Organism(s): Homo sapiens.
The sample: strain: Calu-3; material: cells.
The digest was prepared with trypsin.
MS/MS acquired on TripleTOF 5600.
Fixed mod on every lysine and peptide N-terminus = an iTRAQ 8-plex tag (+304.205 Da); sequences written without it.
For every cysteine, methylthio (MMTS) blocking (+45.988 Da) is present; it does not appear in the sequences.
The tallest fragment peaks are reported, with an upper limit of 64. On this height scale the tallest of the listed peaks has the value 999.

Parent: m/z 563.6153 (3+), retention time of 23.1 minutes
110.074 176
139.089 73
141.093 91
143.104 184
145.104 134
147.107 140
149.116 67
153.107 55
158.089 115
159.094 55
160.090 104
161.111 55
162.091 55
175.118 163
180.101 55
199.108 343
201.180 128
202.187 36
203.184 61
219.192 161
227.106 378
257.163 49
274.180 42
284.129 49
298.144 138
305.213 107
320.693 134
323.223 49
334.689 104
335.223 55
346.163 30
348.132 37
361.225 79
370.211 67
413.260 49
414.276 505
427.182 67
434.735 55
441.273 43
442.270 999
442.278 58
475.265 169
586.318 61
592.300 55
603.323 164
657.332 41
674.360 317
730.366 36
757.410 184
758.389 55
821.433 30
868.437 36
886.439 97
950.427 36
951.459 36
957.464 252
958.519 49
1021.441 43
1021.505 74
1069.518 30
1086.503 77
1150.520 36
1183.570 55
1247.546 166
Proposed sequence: HPEAEM(+15.99)AQNSVR
Estimated probability: 0.99
Calculated mass: 1687.8255 Da | Error: -0.8 ppm | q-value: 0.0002 | Protein match: Junction plakoglobin (JUP, P14923) | Position in protein: 466-477 | Measured neutral mass: 1687.824 Da | Order not fixed by the main ion series: S10-V11
Peak assignments:
ion	m/z
immonium H	110.074
y(1)	175.118
y(2)-NH3	257.163
whole tag	305.213
b(3)^2	334.689
y(3)	361.225
b(4)^2	370.211
a(1)	414.276
internal PEAE	427.182
b(5)^2	434.735
b(1)	442.270
y(4)	475.265
y(5)	603.323
y(6)-NH3	657.332
y(6)	674.360
b(5)	868.437
y(8)-CH4SO	886.439
y(8)	950.427
b(7)	1086.503
y(10)	1150.520
y(11)-CH4SO	1183.570
y(11)	1247.546